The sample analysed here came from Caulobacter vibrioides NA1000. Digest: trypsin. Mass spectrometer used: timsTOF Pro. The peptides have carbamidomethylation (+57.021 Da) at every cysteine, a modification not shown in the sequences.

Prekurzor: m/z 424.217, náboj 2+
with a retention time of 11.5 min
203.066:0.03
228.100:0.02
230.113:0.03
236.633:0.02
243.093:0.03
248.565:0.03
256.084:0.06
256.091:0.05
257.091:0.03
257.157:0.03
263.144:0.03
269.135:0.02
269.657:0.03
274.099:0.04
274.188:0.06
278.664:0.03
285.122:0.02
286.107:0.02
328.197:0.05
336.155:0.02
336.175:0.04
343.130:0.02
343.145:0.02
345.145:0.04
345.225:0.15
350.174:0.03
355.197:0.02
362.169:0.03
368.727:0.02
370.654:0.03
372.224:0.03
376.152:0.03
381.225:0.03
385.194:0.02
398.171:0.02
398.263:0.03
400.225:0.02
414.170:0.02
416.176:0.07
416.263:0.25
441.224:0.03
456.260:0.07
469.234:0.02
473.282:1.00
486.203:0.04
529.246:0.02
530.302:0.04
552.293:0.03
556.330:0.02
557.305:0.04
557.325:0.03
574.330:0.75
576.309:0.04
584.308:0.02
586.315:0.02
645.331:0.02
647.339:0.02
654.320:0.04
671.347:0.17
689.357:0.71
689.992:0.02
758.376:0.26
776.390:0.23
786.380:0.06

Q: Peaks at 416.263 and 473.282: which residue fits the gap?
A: The distance between the peaks is 57.019, which fits the residue mass of glycine (G), 57.021.

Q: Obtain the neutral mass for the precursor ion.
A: The calculation (m/z − 1.00728) × 2 returns 846.419 Da.

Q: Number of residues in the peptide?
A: Its length is 9 residues.

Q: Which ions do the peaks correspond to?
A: y2 = 274.188 | y3 = 345.225 | y4 = 416.263 | y5 = 473.282 | y6 = 574.330 | y7 = 689.357 | y8 = 776.390 | y3-NH3 = 328.197 | y5-NH3 = 456.260 | y6-NH3 = 557.305 | y6-H2O²⁺ = 278.664 | y7-H2O = 671.347 | y7-H2O²⁺ = 336.175 | y8-H2O = 758.376 | b3-H2O = 256.091 | internal SD = 203.066 | internal TGA = 230.113

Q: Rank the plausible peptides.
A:
1. ASDTGAAVR - 99%